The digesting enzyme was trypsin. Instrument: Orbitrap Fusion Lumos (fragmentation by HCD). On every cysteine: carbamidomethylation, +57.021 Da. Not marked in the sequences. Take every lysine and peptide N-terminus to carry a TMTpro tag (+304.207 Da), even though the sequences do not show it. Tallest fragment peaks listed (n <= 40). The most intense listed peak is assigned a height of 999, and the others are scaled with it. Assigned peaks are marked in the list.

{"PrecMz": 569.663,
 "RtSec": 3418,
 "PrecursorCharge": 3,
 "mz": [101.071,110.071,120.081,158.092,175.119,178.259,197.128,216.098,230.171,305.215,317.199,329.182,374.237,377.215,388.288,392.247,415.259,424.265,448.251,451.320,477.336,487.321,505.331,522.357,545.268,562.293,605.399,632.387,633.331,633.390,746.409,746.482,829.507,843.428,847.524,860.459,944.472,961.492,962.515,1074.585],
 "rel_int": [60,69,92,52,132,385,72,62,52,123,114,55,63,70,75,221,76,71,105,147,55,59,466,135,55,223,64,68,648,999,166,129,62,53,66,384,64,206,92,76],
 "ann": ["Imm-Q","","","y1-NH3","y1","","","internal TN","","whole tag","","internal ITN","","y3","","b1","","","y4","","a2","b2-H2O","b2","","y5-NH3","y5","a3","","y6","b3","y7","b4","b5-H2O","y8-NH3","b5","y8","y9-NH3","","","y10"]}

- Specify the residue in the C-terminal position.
  R (arginine).

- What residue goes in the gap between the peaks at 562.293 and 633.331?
  The separation is 71.038, consistent with alanine (A) at residue mass 71.037.

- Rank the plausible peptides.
  SLQITNIANATTR (prob. 0.99)

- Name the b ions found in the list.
  b1, b2, b3, b4 and b5.

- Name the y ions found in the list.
  y1, y3, y4, y5, y6, y7, y8 and y10.

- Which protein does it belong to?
  Hydroxyacyl-coenzyme A dehydrogenase, mitochondrial (Hadh, Q61425), residues 150 to 162.

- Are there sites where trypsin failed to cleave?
  Zero missed sites.